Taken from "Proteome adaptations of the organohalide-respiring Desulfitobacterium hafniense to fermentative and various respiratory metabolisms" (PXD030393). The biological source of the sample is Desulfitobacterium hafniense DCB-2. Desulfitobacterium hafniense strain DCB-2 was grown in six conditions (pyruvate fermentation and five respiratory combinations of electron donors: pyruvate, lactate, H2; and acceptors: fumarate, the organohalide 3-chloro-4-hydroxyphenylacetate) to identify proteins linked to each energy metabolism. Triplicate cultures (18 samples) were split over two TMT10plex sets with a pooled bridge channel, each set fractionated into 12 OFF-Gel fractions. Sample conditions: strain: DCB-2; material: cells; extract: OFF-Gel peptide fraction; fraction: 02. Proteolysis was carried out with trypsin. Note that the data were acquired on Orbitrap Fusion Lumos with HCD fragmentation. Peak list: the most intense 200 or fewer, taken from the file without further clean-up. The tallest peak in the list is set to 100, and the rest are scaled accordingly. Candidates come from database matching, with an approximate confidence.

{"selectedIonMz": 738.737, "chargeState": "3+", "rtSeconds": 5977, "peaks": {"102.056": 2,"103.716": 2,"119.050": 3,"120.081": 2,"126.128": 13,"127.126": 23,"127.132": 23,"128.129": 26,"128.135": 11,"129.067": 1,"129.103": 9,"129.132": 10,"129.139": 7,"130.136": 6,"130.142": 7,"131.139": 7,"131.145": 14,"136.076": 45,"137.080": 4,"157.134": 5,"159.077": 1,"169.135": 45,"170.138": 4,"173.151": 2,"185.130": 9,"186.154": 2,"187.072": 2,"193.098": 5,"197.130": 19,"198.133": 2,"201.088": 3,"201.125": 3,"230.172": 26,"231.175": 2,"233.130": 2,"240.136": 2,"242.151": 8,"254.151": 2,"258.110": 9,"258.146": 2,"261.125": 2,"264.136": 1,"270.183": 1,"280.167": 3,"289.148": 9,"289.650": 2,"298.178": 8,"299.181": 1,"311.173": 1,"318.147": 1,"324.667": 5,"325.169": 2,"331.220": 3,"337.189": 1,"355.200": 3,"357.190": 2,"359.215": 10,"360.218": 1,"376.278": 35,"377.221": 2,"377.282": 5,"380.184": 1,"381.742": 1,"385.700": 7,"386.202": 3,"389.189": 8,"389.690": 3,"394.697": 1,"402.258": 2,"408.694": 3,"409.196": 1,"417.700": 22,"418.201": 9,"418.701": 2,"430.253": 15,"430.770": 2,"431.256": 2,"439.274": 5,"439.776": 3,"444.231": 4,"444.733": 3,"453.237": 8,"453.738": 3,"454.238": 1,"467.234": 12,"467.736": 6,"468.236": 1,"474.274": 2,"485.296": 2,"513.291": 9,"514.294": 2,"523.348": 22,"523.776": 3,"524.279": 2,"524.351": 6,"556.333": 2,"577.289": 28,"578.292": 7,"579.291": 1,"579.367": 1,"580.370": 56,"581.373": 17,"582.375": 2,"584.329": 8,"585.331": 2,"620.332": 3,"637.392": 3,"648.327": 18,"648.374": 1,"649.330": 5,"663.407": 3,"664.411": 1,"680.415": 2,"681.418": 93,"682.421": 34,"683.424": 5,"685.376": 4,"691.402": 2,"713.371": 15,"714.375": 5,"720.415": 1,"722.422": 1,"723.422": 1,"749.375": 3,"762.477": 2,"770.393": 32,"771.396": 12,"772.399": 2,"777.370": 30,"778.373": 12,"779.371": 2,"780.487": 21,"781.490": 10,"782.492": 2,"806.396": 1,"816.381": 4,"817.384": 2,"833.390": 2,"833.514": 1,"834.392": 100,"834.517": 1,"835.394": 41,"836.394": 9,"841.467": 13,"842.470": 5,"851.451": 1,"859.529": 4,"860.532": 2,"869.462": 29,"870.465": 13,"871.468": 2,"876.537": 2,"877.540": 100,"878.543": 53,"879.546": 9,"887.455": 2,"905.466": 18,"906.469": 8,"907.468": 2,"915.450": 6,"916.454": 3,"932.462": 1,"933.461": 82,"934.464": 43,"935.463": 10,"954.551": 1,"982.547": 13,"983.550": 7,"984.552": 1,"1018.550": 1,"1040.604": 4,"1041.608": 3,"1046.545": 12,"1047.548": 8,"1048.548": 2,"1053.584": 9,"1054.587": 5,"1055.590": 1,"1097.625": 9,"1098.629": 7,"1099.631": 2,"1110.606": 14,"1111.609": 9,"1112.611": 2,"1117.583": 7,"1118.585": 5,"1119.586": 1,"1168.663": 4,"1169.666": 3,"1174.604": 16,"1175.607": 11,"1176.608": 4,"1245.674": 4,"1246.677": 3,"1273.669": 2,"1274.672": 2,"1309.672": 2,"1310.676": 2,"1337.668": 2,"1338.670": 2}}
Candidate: [+229.1629]-EAM[+15.9949]AEGVLAGYPVTGFK[+229.1629]
Estimated probability: 0.99
Mods: a TMT 6/10/11-plex tag on the N-terminus, oxidation on M3 and a TMT 6/10/11-plex tag on K17 | Formula: C95[13C]8H162N20[15N]2O29S | Monoisotopic mass: 2213.1808 Da | Cleavages seen: 16 of 16 | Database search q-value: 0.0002 | Observed mass: 2213.189 Da | Stretches of unproven order: none
Labelled peaks: 102.056 immonium E, 120.081 immonium F, 126.128 tag reporter, 127.126 tag reporter, 127.132 tag reporter, 128.129 tag reporter, 128.135 tag reporter, 129.067 internal AG, 129.132 tag reporter, 129.139 tag reporter, 130.136 tag reporter, 130.142 tag reporter, 131.139 tag reporter, 131.145 tag reporter, 136.076 immonium Y, 137.080 immonium Y 13C, 157.134 internal LA-CO, 159.077 internal TG, 169.135 internal PV-CO, 170.138 internal PV-CO 13C, 185.130 internal LA, 187.072 internal EG, 197.130 internal PV, 198.133 internal PV 13C, 201.088 internal AE, 201.125 internal VT, 230.172 cleaved tag, 231.175 cleaved tag 13C, 233.130 internal YP-CO, 240.136 internal VTG-H2O, 242.151 internal LAG, 258.110 internal AEG, 258.146 internal VTG, 261.125 internal YP, 270.183 internal GVL, 280.167 internal PVT-H2O, 298.178 internal PVT, 299.181 internal PVT 13C, 318.147 internal GYP, 331.220 a_1, 355.200 internal PVTG, 359.215 b_1, 360.218 b_1 13C, 376.278 y_1, 377.282 y_1 13C, 381.742 y_5-H2O++, 402.258 a_2, 430.253 b_2, 431.256 b_2 13C, 439.274 y_6++, 439.776 y_6++ 13C, 513.291 b_3-CH4SO, 514.294 b_3-CH4SO 13C, 523.348 y_2, 524.351 y_2 13C, 577.289 b_3, 578.292 b_3 13C, 579.291 b_3 13C2, 580.370 y_3, 581.373 y_3 13C, 582.375 y_3 13C2, 584.329 b_4-CH4SO, 585.331 b_4-CH4SO 13C, 620.332 a_4, 648.327 b_4, 649.330 b_4 13C, 663.407 y_4-H2O, 664.411 y_4-H2O 13C, 681.418 y_4, 682.421 y_4 13C, 683.424 y_4 13C2, 713.371 b_5-CH4SO, 714.375 b_5-CH4SO 13C, 749.375 a_5, 762.477 y_5-H2O, 770.393 b_6-CH4SO, 771.396 b_6-CH4SO 13C, 772.399 b_6-CH4SO 13C2, 777.370 b_5, 778.373 b_5 13C, 779.371 b_5 13C2, 780.487 y_5, 781.490 y_5 13C, 782.492 y_5 13C2, 806.396 a_6, 816.381 b_6-H2O, 817.384 b_6-H2O 13C, 834.392 b_6, 835.394 b_6 13C, 836.394 b_6 13C2, 859.529 y_6-H2O, 860.532 y_6-H2O 13C, 869.462 b_7-CH4SO, 870.465 b_7-CH4SO 13C, 871.468 b_7-CH4SO 13C2, 877.540 y_6, 878.543 y_6 13C, 879.546 y_6 13C2, 905.466 a_7, 906.469 a_7 13C, 907.468 a_7 13C2, 915.450 b_7-H2O, 916.454 b_7-H2O 13C, 933.461 b_7, 934.464 b_7 13C, 935.463 b_7 13C2, 982.547 b_8-CH4SO, 983.550 b_8-CH4SO 13C, 984.552 b_8-CH4SO 13C2, 1018.550 a_8, 1040.604 y_7, 1041.608 y_7 13C, 1046.545 b_8, 1047.548 b_8 13C, 1048.548 b_8 13C2, 1053.584 b_9-CH4SO, 1054.587 b_9-CH4SO 13C, 1055.590 b_9-CH4SO 13C2, 1097.625 y_8, 1098.629 y_8 13C, 1099.631 y_8 13C2, 1110.606 b_10-CH4SO, 1111.609 b_10-CH4SO 13C, 1112.611 b_10-CH4SO 13C2, 1117.583 b_9, 1118.585 b_9 13C, 1119.586 b_9 13C2, 1168.663 y_9, 1169.666 y_9 13C, 1174.604 b_10, 1175.607 b_10 13C, 1176.608 b_10 13C2, 1273.669 b_11-CH4SO, 1274.672 b_11-CH4SO 13C, 1309.672 a_11, 1310.676 a_11 13C, 1337.668 b_11, 1338.670 b_11 13C